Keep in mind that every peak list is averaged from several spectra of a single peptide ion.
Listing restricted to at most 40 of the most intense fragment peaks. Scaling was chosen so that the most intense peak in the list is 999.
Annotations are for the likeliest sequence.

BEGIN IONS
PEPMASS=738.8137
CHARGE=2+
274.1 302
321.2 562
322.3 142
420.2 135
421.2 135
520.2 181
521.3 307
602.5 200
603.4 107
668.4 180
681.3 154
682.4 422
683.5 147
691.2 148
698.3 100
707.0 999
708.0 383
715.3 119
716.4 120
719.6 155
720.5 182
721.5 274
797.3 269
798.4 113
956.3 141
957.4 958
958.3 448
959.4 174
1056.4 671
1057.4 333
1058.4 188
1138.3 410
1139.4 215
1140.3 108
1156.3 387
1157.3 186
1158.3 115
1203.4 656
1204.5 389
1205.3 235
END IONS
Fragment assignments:
321.2,y3
420.2,y4
521.3,y5
668.4,y6
797.3,y7
957.4,y8
1056.4,y9
1203.4,y10
602.5,y10++
682.4,y11++
274.1,b2
421.2,b3
520.2,b4
956.3,b7
1156.3,b9
798.4,y7 iso1
958.3,y8 iso1
1157.3,b9 iso1
1204.5,y10 iso1
Putative peptide: LC(+57.02)M(+15.99)VC(+57.02)EM(+15.99)TVSSK (99%)
Mods: carbamidomethylation on C2, oxidation on M3, carbamidomethylation on C5 and oxidation on M7; Formula: C57H101N15O22S4; Theoretical neutral mass: 1475.6128 Da; Share of listed intensity explained: 58%; Backbone bonds with an ion: 9 of 11; Protein's organism: Escherichia coli; Order taken from the database: S10-K12

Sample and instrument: Species sampled: Escherichia coli. These are CID spectra. The fragment scans are low resolution (about ±0.5 m/z).